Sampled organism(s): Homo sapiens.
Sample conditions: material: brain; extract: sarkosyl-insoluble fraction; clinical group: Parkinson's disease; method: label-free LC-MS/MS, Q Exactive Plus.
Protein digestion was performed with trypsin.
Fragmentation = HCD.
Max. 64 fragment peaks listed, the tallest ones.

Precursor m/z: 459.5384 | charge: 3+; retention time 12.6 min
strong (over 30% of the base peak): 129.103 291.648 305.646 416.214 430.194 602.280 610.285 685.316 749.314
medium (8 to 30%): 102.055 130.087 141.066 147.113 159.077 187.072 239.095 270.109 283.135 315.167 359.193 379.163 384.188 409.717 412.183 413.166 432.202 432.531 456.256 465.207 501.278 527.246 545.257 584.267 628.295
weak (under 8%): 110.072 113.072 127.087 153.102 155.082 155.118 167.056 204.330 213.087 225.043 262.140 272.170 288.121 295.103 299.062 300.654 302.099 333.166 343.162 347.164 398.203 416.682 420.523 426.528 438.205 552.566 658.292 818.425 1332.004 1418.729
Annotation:
* 147.113 = y1 +K
* 262.140 = y2 +D
* 359.193 = y3 +P
* 416.214 = y4 +G
* 545.257 = y5 +E
* 602.280 = y6 +G
* 749.314 = y7 +M[Oxidation]
* 315.167 = b3 +KAD
* 430.194 = b4 +D
* 527.246 = b5 +P
* 628.295 = b6 +T
* 416.682 = b8(2+) +M[Oxidation]G
* 129.103 = y1-H2O
* 130.087 = y1-NH3
* 398.203 = y4-H2O
* 584.267 = y6-H2O
* 685.316 = y7-CH4SO
* 465.207 = y9-H2O(2+)
* 412.183 = b4-H2O
* 413.166 = b4-NH3
* 610.285 = b6-H2O
* 305.646 = b6-H2O(2+)
* 379.163 = b7-H2O(2+)
* 438.205 = p-CH4SO(3+)
* 127.087 = internal-GP-CO
* 155.082 = internal-GP
* 159.077 = internal-AD-CO
* 187.072 = internal-AD
* 213.087 = internal-DP
* 270.109 = internal-GPD
* 302.099 = internal-ADD
* 102.055 = imm. E
Matches:
* KADDPTM[Oxidation]GEGPDK - confident
Modified residues: oxidation on M7
Elemental formula: C55H89N15O24S
Precursor mass error: +0.6 ppm
Matched intensity: 73%
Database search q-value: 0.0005
Source protein: Syntaxin-binding protein 1 (STXBP1, P61764)
Position in protein: 213-225
Organism: Homo sapiens
Measured neutral mass: 1375.593 Da
Residues the ladder does not order: K1-D3